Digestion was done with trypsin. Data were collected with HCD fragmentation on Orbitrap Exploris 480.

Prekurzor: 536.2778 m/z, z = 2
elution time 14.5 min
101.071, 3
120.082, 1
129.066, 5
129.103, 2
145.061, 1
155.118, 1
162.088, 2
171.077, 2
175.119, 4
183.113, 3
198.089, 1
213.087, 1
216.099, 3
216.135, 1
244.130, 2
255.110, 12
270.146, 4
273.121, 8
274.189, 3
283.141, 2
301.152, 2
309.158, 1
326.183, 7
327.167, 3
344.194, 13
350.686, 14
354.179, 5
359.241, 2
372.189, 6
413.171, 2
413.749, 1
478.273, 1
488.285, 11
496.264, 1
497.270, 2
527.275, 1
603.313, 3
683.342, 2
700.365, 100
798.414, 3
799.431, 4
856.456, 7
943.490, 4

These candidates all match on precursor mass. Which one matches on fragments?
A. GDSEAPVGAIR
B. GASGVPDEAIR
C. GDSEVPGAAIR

B, sequence GASGVPDEAIR. Matches among the b and y ions: 2 for A, 13 for B and 2 for C.

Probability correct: 99%
What each peak is:
175.119 y1
359.241 y3
488.285 y4
603.313 y5
700.365 y6
350.686 y6 2+
799.431 y7
856.456 y8
943.490 y9
129.066 b2
216.099 b3
273.121 b4
372.189 b5
683.342 y6-NH3
198.089 b3-H2O
255.110 b4-H2O
354.179 b5-H2O
101.071 a2
344.194 a5
527.275 prec-H2O 2+
145.061 internal SG
213.087 internal PD
244.130 internal SGV
413.171 internal PDEA